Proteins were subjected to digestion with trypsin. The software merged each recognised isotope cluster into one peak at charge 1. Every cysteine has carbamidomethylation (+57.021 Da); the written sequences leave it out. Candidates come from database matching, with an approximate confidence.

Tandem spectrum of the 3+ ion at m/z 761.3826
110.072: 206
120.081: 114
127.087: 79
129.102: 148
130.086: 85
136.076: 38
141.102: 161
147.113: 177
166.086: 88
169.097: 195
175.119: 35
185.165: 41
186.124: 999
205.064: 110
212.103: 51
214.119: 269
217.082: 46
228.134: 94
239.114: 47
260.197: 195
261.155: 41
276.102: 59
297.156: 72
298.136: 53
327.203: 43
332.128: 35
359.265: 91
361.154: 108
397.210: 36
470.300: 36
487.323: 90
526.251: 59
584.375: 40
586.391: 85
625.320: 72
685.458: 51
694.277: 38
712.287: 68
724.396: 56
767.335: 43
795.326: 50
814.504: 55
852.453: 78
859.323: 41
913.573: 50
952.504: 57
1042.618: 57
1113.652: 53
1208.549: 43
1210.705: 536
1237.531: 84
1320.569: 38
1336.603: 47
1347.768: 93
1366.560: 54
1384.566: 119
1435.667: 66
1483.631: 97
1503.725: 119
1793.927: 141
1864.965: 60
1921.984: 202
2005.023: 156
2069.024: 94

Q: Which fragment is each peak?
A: 147.11 -> y1 +K, 260.20 -> y2 +L, 359.27 -> y3 +V, 487.32 -> y4 +Q, 586.39 -> y5 +V, 685.46 -> y6 +V, 814.50 -> y7 +E, 913.57 -> y8 +V, 1042.62 -> y9 +E, 1113.65 -> y10 +A, 1210.71 -> y11 +P, 1347.77 -> y12 +H, 1793.93 -> y16, 1864.97 -> y17 +A, 1921.98 -> y18 +G, 2069.02 -> y19 +M[Oxidation], 214.12 -> b2 +NV, 361.15 -> b3 +M[Oxidation], 129.10 -> y1-H2O, 130.09 -> y1-NH3, 470.30 -> y4-NH3, 2005.02 -> y19-CH4SO, 297.16 -> b3-CH4SO, 186.12 -> a2, 141.10 -> int(PA-CO), 169.10 -> int(PA), 205.06 -> int(M[Oxidation]G), 217.08 -> int(SE), 228.13 -> int(VQ), 239.11 -> int(TH), 276.10 -> int(M[Oxidation]GA), 327.20 -> int(VVQ), 397.21 -> int(PAEV), 526.25 -> int(PAEVE), 625.32 -> int(PAEVEV), 110.07 -> immonium H

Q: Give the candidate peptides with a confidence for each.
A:
- NVM[Oxidation]GASEETHPAEVEVVQVLK (prob. 99%)

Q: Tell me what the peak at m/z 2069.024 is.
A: The signal at m/z 2069.024 corresponds to y19, namely the last 19 residues (MGASEETHPAEVEVVQVLK), charge 1+.

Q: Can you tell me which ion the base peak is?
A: mz=186.124; ion=a2; description=the first 2 residues (NV), charge 1+, minus CO